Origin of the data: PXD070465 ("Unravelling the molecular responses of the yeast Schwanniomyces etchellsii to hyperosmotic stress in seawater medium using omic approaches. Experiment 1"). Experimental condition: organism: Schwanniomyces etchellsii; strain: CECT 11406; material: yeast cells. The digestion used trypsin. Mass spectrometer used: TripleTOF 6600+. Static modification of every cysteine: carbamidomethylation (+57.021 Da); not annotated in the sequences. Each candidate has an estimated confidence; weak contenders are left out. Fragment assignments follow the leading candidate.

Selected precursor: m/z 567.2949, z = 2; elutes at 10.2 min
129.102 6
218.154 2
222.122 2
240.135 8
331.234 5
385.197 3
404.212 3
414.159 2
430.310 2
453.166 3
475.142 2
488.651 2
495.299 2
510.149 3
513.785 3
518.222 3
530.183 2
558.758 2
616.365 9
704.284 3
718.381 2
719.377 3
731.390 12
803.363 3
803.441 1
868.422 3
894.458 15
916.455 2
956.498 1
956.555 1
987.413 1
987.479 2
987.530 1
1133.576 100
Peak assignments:
894.46: y8
731.39: y7
616.37: y6
240.14: b2
129.10: y1-18
331.23: y3
518.22: b4
704.28: b6
803.36: b7
916.46: b8
222.12: b2-18
430.31: y4
987.48: b9
Best hit: (pyro)-QKYDADVLAK
Match confidence: firm, 99%
Molecular formula: C51H80N12O17
Mass error: -1.1 ppm
Share of listed intensity explained: 34%
Cleavages seen: 7 of 9
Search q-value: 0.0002
Observed mass: 1132.575 Da
Order taken from the database: Q1-K2, A5-D6